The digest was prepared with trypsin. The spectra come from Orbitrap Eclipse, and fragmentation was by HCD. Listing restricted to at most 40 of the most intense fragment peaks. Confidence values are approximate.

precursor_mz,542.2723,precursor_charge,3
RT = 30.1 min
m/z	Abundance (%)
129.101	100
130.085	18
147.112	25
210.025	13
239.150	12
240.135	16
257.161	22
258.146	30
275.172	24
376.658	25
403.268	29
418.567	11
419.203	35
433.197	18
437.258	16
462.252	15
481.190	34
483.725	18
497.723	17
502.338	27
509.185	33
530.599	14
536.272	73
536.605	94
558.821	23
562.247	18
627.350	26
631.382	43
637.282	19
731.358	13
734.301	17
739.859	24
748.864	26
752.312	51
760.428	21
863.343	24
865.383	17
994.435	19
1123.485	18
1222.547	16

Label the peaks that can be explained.
y1 +K 147.112 | y2 +Q 275.172 | y3 +K 403.268 | y4 +V 502.338 | y5 +E 631.382 | y6 +E 760.428 | y7++ +L 437.258 | y9++ +KD 558.821 | y10++ +H 627.350 | y10+++ 418.567 | y11+++ +M 462.252 | b4 509.185 | b5 +K 637.282 | b6 +D 752.312 | b6++ 376.658 | b7 +L 865.383 | b7++ 433.197 | b8 +E 994.435 | b8++ 497.723 | b9 +E 1123.485 | b9++ 562.247 | b10 +V 1222.547 | b12++ +KQ 739.859 | y1-H2O 129.101 | y1-NH3 130.085 | y2-H2O 257.161 | y2-NH3 258.146 | b6-H2O 734.301 | a4 481.190 | p-H2O+++ 536.272 | p-NH3+++ 536.605

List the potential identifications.
[Gln->pyro-Glu]-QEMHKDLEEVKQK
Probability: 0.99